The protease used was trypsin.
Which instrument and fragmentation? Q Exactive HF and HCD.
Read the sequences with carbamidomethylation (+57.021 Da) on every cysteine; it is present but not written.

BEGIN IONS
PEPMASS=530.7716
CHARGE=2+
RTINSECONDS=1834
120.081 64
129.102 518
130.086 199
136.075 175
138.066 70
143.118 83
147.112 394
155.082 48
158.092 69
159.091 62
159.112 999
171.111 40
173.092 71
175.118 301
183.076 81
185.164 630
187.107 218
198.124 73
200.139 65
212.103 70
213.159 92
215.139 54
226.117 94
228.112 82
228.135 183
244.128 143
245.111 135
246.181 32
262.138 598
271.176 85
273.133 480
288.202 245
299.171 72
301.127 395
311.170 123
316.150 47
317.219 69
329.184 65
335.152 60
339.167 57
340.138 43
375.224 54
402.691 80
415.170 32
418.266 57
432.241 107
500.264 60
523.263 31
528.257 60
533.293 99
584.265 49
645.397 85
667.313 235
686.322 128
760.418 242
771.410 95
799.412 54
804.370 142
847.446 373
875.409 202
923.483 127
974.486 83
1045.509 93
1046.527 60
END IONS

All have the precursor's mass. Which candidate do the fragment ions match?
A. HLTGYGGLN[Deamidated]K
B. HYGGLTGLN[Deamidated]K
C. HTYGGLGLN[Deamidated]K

B fits best. b and y ions with a match: 7 for A, 12 for B and 7 for C.

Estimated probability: 99%
Peak assignments: 262.138 = y2 | 129.102 = y1-H2O | 273.133 = a2 | 301.127 = b2 | 147.112 = y1 | 760.418 = y8 | 130.086 = y1-NH3 | 228.135 = internal GGL | 136.075 = Imm-Y | 244.128 = y2-H2O | 245.111 = y2-NH3 | 686.322 = b7 | 923.483 = y9 | 432.241 = y4 | 533.293 = y5 | 771.410 = a8 | 329.184 = internal GGLT | 500.264 = a5 | 528.257 = b5 | 375.224 = y3 | 799.412 = b8 | 340.138 = b3-H2O | 415.170 = b4